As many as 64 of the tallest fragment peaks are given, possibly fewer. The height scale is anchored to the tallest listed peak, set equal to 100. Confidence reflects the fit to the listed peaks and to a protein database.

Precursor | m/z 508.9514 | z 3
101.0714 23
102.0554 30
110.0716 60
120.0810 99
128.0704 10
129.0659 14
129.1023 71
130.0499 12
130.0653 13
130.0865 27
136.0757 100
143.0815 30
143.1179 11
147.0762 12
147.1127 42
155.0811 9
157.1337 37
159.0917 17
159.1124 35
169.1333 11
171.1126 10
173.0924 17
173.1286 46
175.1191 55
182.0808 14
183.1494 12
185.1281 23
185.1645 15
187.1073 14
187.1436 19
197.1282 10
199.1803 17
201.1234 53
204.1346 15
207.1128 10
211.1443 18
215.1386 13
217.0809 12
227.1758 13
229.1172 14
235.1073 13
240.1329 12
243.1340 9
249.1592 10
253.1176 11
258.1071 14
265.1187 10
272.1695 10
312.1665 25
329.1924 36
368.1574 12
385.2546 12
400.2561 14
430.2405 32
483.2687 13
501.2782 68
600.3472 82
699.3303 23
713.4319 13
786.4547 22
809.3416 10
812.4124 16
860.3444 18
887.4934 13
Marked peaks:
- y1, 175.12
- y3, 329.19
- y4, 430.24
- y5, 501.28
- y6, 600.35
- y7, 713.43
- b2, 185.13
- b7, 699.33
- b8, 812.41
- y3-NH3, 312.17
- y4-NH3++, 207.11
- y5-H2O, 483.27
- a2, 157.13
- int(GAE), 258.11
- immonium Q, 101.07
- immonium E, 102.06
Sequence: ALEQGAEIIVATPGR
Estimated probability: 99%
PTMs: none | Calculated monoisotopic mass: 1523.8308 Da | Error: +1.1 ppm | Explained intensity: 32% | Protein: ATP-dependent RNA helicase DDX42 (DmRH27, Q9VTC1) | Taxon: Drosophila melanogaster | Measured neutral mass: 1523.832 Da | Stretches of unproven order: A1-L2, E3-E7, P13-G14

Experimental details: Biological source: Drosophila melanogaster. Digestion was done with trypsin. MS instrument: Q Exactive | fragmentation: HCD.